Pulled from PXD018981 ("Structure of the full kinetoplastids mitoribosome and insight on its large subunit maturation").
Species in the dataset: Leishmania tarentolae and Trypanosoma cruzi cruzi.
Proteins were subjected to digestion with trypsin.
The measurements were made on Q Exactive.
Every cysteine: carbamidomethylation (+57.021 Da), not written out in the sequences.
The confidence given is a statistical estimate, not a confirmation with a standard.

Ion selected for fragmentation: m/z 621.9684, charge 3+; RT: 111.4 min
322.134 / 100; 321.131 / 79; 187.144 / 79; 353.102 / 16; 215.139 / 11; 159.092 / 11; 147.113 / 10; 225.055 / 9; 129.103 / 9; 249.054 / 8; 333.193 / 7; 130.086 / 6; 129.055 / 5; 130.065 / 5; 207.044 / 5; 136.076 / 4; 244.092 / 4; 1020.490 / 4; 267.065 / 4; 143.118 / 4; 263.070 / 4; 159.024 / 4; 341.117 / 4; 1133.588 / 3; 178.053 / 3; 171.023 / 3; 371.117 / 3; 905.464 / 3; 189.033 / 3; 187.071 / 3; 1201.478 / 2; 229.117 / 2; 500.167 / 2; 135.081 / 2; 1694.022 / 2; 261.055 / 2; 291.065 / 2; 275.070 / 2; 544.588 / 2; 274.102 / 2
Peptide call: TLQDSGELDMARDVWK (0.90)
PTMs: none | Monoisotopic mass: 1862.8833 Da | Precursor mass error: +0.1 ppm | Share of listed intensity explained: 33% | Protein match: Uncharacterized protein (LtaPh_2409100, A0A640KI98) | Species: Leishmania tarentolae | Observed mass: 1862.883 Da | Residues the ladder does not order: T1-L2, Q3-E7, M10-V14
Peak labels:
322.134 / 100 "unassigned"; 321.131 / 79 "unassigned"; 187.144 / 79 "a(2)"; 353.102 / 16 "unassigned"; 215.139 / 11 "b(2)"; 159.092 / 11 "W immonium"; 147.113 / 10 "y(1)"; 225.055 / 9 "unassigned"; 129.103 / 9 "y(1)-H2O"; 249.054 / 8 "unassigned"; 333.193 / 7 "y(2)"; 130.086 / 6 "y(1)-NH3"; 129.055 / 5 "unassigned"; 130.065 / 5 "unassigned"; 207.044 / 5 "unassigned"; 136.076 / 4 "unassigned"; 244.092 / 4 "unassigned"; 1020.490 / 4 "y(8)"; 267.065 / 4 "unassigned"; 143.118 / 4 "unassigned"; 263.070 / 4 "unassigned"; 159.024 / 4 "unassigned"; 341.117 / 4 "unassigned"; 1133.588 / 3 "y(9)"; 178.053 / 3 "unassigned"; 171.023 / 3 "unassigned"; 371.117 / 3 "unassigned"; 905.464 / 3 "y(7)"; 189.033 / 3 "unassigned"; 187.071 / 3 "unassigned"; 1201.478 / 2 "unassigned"; 229.117 / 2 "unassigned"; 500.167 / 2 "unassigned"; 135.081 / 2 "unassigned"; 1694.022 / 2 "unassigned"; 261.055 / 2 "unassigned"; 291.065 / 2 "unassigned"; 275.070 / 2 "unassigned"; 544.588 / 2 "unassigned"; 274.102 / 2 "int(SGE)"